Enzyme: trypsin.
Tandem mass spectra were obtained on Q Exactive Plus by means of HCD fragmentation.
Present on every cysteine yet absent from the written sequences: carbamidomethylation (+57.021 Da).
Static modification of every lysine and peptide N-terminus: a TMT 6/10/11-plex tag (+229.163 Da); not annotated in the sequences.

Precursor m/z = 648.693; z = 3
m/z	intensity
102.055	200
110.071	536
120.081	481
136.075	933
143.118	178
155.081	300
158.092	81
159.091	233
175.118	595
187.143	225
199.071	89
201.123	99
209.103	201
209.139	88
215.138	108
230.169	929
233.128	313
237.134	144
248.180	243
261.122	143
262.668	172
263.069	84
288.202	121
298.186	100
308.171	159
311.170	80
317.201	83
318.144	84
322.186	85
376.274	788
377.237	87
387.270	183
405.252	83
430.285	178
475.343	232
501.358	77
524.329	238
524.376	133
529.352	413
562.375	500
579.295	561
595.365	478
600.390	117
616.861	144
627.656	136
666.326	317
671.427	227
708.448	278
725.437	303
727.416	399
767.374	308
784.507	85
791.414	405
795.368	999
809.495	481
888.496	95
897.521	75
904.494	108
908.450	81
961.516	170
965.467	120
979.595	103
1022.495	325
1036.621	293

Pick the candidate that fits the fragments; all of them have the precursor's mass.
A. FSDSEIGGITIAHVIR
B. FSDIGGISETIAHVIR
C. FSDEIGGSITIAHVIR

A, namely FSDSEIGGITIAHVIR.

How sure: confident, 99%
Peak assignments: 102.055: Imm-E, 110.071: Imm-H, 120.081: Imm-F, 158.092: y1-NH3, 175.118: y1, 187.143: internal IT-CO, 209.103: internal AH, 209.139: internal HV-CO, 215.138: internal IT, 230.169: tag ion, 237.134: internal HV, 262.668: y4²⁺, 288.202: y2, 298.186: y5²⁺, 308.171: internal AHV, 322.186: internal IAH, 377.237: b1, 387.270: y3, 405.252: y7²⁺, 524.329: y4, 579.295: b3, 595.365: y5, 666.326: b4, 708.448: y6, 767.374: a5, 795.368: b5, 809.495: y7, 908.450: b6, 965.467: b7, 979.595: y9, 1022.495: b8, 1036.621: y10